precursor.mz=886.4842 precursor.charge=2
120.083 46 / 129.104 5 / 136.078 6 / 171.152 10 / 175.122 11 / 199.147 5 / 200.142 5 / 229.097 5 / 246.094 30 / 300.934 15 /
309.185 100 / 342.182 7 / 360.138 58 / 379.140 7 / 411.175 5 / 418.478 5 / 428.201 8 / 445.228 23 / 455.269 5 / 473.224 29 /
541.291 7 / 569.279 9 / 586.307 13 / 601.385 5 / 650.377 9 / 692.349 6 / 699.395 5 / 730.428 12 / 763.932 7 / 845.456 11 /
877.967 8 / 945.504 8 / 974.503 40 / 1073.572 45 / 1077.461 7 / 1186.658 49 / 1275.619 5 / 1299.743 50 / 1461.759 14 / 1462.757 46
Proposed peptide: MNNILLVEDEKNLAR, very high
Calculated monoisotopic mass: 1770.9298 Da
Explained intensity: 57%
Bonds covered: 10 of 14
Taxon: Brochothrix thermosphacta
Precursor neutral mass: 1770.954 Da
Marked peaks: 175.122 (y1+); 229.097 (internal-NN); 246.094 (b2+); 342.182 (internal-NNI); 360.138 (b3+); 445.228 (a4+); 455.269 (internal-NNIL); 473.224 (b4+); 569.279 (b5-NH3+); 586.307 (b5+); 601.385 (y5+); 650.377 (y11++); 699.395 (b6+); 730.428 (y6+); 845.456 (y7+); 877.967 (precursor-NH3++); 974.503 (y8+); 1073.572 (y9+); 1186.658 (y10+); 1299.743 (y11+)

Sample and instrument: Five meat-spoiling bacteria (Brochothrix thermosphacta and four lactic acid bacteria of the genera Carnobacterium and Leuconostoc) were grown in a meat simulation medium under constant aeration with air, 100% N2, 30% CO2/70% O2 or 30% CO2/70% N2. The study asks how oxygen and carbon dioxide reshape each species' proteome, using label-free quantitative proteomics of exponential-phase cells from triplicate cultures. Digestion enzyme: trypsin. These are HCD spectra acquired on Q Exactive HF-X.